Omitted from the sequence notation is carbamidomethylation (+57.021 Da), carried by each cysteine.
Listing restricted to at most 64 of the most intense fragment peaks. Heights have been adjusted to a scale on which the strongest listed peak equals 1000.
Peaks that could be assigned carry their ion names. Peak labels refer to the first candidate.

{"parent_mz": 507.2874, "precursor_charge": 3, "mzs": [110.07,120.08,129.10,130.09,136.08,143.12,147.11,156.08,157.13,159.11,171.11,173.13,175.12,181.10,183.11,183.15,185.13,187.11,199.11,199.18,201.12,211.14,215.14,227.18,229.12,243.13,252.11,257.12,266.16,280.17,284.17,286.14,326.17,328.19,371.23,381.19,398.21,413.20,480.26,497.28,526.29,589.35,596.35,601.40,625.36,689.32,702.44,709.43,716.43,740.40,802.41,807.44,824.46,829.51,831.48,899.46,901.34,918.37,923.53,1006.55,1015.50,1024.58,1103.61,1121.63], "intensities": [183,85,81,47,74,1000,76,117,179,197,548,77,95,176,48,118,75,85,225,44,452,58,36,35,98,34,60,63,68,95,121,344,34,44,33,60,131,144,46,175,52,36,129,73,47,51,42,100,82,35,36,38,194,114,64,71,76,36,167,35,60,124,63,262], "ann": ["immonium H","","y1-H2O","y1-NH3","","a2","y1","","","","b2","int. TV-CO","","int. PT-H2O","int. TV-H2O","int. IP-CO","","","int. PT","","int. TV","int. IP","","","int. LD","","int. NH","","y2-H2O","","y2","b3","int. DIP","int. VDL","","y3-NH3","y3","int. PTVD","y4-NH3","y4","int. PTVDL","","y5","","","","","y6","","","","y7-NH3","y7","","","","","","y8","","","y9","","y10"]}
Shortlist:
1. GLDIPTVDLVVNHK 0.99
Mods: none; Calculated monoisotopic mass: 1518.8406 Da; Share of listed intensity explained: 72%; Cleavages seen: 12 of 13; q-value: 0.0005; Observed mass: 1518.840 Da; Residues whose order the peaks leave open: G1-L2

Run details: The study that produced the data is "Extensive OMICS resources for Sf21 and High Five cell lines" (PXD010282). The study's record names Spodoptera frugiperda and Trichoplusia ni. Sample conditions: strain: Sf21; material: cells; extract: tryptic peptides, high pH reversed-phase prefractionated; method: MaxQuant Andromeda peak list, HCD FTMS. The proteins underwent trypsin digestion. The software merged each recognised isotope cluster into one peak at charge 1.